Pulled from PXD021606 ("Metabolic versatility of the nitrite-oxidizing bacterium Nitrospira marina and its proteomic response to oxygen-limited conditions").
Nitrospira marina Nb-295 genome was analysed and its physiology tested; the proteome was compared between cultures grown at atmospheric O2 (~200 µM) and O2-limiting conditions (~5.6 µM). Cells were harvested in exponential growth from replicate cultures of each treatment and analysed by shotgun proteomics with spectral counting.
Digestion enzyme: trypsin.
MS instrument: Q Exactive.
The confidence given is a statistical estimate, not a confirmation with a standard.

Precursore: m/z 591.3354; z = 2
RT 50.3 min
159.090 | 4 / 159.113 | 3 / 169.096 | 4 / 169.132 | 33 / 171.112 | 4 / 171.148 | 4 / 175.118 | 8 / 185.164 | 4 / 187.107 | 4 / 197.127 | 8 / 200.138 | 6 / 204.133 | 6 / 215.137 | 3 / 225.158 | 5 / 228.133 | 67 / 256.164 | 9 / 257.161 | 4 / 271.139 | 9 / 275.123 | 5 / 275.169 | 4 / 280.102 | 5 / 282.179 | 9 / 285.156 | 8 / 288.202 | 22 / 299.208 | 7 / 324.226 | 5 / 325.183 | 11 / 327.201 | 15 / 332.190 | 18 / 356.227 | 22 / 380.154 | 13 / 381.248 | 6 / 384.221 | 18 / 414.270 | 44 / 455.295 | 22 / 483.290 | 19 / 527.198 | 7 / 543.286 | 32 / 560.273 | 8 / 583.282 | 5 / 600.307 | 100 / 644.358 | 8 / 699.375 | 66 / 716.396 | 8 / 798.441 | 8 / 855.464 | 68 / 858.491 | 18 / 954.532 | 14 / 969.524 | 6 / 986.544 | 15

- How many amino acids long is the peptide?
  14 residues in total.

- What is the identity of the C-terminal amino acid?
  Lysine (K)

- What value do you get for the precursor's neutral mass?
  1180.656 Da, obtained as 2 × (m/z − 1.00728).

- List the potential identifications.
  1. GGIVGVVGPNGAGK: secure

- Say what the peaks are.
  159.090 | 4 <unknown> / 159.113 | 3 <unknown> / 169.096 | 4 <unknown> / 169.132 | 33 <unknown> / 171.112 | 4 <internal-GI> / 171.148 | 4 <unknown> / 175.118 | 8 <unknown> / 185.164 | 4 <unknown> / 187.107 | 4 <y2-NH3> / 197.127 | 8 <unknown> / 200.138 | 6 <a3> / 204.133 | 6 <y2> / 215.137 | 3 <unknown> / 225.158 | 5 <unknown> / 228.133 | 67 <b3> / 256.164 | 9 <internal-VGV> / 257.161 | 4 <y3-H2O> / 271.139 | 9 <unknown> / 275.123 | 5 <unknown> / 275.169 | 4 <y3> / 280.102 | 5 <unknown> / 282.179 | 9 <unknown> / 285.156 | 8 <unknown> / 288.202 | 22 <unknown> / 299.208 | 7 <a4> / 324.226 | 5 <unknown> / 325.183 | 11 <unknown> / 327.201 | 15 <b4> / 332.190 | 18 <y4> / 356.227 | 22 <a5> / 380.154 | 13 <unknown> / 381.248 | 6 <unknown> / 384.221 | 18 <b5> / 414.270 | 44 <unknown> / 455.295 | 22 <a6> / 483.290 | 19 <b6> / 527.198 | 7 <unknown> / 543.286 | 32 <y6> / 560.273 | 8 <unknown> / 583.282 | 5 <y7-NH3> / 600.307 | 100 <y7> / 644.358 | 8 <unknown> / 699.375 | 66 <y8> / 716.396 | 8 <unknown> / 798.441 | 8 <y9> / 855.464 | 68 <y10> / 858.491 | 18 <unknown> / 954.532 | 14 <y11> / 969.524 | 6 <unknown> / 986.544 | 15 <unknown>

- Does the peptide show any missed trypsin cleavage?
  No, none.